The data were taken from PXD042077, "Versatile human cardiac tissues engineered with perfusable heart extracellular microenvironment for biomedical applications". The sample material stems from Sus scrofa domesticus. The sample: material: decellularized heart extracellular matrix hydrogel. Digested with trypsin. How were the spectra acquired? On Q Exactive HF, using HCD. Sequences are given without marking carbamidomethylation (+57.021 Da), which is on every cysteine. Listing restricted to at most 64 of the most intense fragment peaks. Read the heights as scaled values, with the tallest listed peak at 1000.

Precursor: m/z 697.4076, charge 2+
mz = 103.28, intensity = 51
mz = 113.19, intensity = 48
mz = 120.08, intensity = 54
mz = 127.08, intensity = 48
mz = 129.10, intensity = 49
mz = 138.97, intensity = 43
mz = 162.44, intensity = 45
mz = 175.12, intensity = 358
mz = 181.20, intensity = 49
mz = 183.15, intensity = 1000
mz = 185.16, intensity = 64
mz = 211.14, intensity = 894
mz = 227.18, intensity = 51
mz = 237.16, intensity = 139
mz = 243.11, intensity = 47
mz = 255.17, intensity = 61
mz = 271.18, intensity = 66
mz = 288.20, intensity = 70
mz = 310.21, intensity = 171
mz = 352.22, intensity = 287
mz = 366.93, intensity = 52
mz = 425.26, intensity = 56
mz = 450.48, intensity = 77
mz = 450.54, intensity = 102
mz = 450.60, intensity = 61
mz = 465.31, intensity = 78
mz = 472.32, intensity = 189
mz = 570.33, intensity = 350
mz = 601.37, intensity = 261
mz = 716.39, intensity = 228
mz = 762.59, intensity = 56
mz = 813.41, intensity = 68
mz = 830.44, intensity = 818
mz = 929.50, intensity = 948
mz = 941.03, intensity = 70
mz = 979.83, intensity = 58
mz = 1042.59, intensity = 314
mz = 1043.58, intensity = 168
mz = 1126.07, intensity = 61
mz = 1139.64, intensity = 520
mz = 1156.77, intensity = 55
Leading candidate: [+27.9949]-LLPLVNDEALIR (90%)
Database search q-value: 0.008
Measured neutral mass: 1392.801 Da
Order not shown by the fragments: L1-L2, A9-L10
Assignments:
mz = 103.28, intensity = 51, ann = ?
mz = 113.19, intensity = 48, ann = ?
mz = 120.08, intensity = 54, ann = ?
mz = 127.08, intensity = 48, ann = ?
mz = 129.10, intensity = 49, ann = ?
mz = 138.97, intensity = 43, ann = ?
mz = 162.44, intensity = 45, ann = ?
mz = 175.12, intensity = 358, ann = y1
mz = 181.20, intensity = 49, ann = ?
mz = 183.15, intensity = 1000, ann = int LP-CO
mz = 185.16, intensity = 64, ann = ?
mz = 211.14, intensity = 894, ann = int LP
mz = 227.18, intensity = 51, ann = a2
mz = 237.16, intensity = 139, ann = b2-H2O
mz = 243.11, intensity = 47, ann = ?
mz = 255.17, intensity = 61, ann = b2
mz = 271.18, intensity = 66, ann = y2-NH3
mz = 288.20, intensity = 70, ann = y2
mz = 310.21, intensity = 171, ann = int PLV
mz = 352.22, intensity = 287, ann = b3
mz = 366.93, intensity = 52, ann = ?
mz = 425.26, intensity = 56, ann = ?
mz = 450.48, intensity = 77, ann = ?
mz = 450.54, intensity = 102, ann = ?
mz = 450.60, intensity = 61, ann = ?
mz = 465.31, intensity = 78, ann = b4
mz = 472.32, intensity = 189, ann = y4
mz = 570.33, intensity = 350, ann = y10 2+
mz = 601.37, intensity = 261, ann = y5
mz = 716.39, intensity = 228, ann = y6
mz = 762.59, intensity = 56, ann = ?
mz = 813.41, intensity = 68, ann = y7-NH3
mz = 830.44, intensity = 818, ann = y7
mz = 929.50, intensity = 948, ann = y8
mz = 941.03, intensity = 70, ann = ?
mz = 979.83, intensity = 58, ann = ?
mz = 1042.59, intensity = 314, ann = y9
mz = 1043.58, intensity = 168, ann = ?
mz = 1126.07, intensity = 61, ann = ?
mz = 1139.64, intensity = 520, ann = y10
mz = 1156.77, intensity = 55, ann = ?